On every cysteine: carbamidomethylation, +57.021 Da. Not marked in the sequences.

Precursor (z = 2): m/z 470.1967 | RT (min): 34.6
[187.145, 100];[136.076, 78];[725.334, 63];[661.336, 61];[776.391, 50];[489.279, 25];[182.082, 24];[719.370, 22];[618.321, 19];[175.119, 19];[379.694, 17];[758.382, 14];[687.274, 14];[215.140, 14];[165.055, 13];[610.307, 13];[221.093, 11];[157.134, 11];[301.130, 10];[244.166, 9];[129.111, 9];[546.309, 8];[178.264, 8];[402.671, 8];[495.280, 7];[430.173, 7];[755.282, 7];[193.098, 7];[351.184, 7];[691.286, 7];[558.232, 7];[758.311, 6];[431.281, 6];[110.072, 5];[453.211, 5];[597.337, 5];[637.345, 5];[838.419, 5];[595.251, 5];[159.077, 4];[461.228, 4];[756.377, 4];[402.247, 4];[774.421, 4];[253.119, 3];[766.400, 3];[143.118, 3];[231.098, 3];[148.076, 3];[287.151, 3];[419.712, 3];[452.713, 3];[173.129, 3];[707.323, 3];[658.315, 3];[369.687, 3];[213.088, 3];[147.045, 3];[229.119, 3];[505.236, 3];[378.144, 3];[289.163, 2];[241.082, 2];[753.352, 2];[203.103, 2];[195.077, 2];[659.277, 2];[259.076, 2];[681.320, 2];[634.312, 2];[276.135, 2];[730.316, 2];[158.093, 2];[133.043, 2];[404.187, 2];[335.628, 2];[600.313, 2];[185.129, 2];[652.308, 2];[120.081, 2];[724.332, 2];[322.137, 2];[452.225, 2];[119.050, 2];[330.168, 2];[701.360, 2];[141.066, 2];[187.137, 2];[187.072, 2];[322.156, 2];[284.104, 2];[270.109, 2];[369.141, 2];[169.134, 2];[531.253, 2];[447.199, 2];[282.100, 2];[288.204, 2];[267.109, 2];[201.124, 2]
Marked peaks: 182.082: y(1) | 253.119: y(2) | 301.130: b(2) | 430.173: b(3) | 558.232: b(4) | 687.274: b(5) | 758.311: b(6) | 335.628: b(5)-NH3++ | 659.277: a(5) | 730.316: a(6) | 110.072: imm H | 136.076: imm Y
Top hit: YHEQEAY, probability 0.50

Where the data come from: Taxon: Rhizobium etli CFN 42. Recorded for this sample: strain: CFN42; material: free-living cells; setting: free-living culture; time: 6 h growth; medium: minimal medium with ammonium chloride and succinate. The proteins underwent trypsin digestion. MS instrument: LTQ | fragmentation: HCD.